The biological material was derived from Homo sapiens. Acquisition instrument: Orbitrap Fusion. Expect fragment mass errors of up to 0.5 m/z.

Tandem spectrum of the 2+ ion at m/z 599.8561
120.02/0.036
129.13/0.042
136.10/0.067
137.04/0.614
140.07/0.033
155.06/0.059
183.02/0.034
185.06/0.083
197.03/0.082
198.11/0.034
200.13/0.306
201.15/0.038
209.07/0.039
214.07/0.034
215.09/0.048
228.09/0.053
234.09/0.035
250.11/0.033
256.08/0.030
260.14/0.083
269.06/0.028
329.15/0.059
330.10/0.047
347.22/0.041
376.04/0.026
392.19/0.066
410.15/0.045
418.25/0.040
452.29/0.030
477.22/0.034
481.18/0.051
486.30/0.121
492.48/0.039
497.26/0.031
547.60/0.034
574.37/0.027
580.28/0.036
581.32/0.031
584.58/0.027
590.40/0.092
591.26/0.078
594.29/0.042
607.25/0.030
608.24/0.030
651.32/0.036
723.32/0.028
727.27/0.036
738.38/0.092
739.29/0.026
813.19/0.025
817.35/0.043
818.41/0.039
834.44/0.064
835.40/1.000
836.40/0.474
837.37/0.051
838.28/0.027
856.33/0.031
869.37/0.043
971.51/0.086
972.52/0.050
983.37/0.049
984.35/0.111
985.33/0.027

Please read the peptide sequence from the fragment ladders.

Neutral mass 1197.698 Da (precursor m/z 599.8561, 2+).

y series, C-terminal residue first, counted from water plus a proton (19.018):
y ion 185.06: +166.04 = an unassigned stretch
y ion 410.15: +225.09 = a mass that would fit K/Q + P
y ion 481.18: +71.03 = A
y ion 580.28: +99.10 = V
y ion 651.32: +71.04 = A
y ion 738.38: +87.06 = S
y ion 835.40: +97.02 = P
y ion 971.51: +136.11 = an unassigned stretch
Beyond the last y ion, up to the whole peptide (MH+): 227.19 = a mass that would fit A + R, or K/Q + V, or L/I + N

Sequence with mass gaps: {227.19}{136.11}PSAVA{225.09}{166.04}.

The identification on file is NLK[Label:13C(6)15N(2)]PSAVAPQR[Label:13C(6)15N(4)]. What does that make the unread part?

The gap of 227.19 is NL, calculated 227.127.
The gap of 136.11 is K[Label:13C(6)15N(2)], calculated 136.109.
The gap of 225.09 is PQ, calculated 225.111.
The gap of 166.04 is R[Label:13C(6)15N(4)], calculated 166.109.
Whole peptide: calculated 1197.695 Da, measured 1197.698.

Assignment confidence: 0.99
Marked peaks:
m/z 185.06: y1+
m/z 200.13: a2+
m/z 228.09: b2+
m/z 347.22: b3-NH3+
m/z 392.19: y3-H2O+
m/z 410.15: y3+
m/z 481.18: y4+
m/z 486.30: y9++
m/z 580.28: y5+
m/z 651.32: y6+
m/z 738.38: y7+
m/z 739.29: y7+ M+1
m/z 817.35: y8-H2O+
m/z 835.40: y8+
m/z 836.40: y8+ M+1
m/z 869.37: b9-NH3+
m/z 971.51: y9+
m/z 972.52: y9+ M+1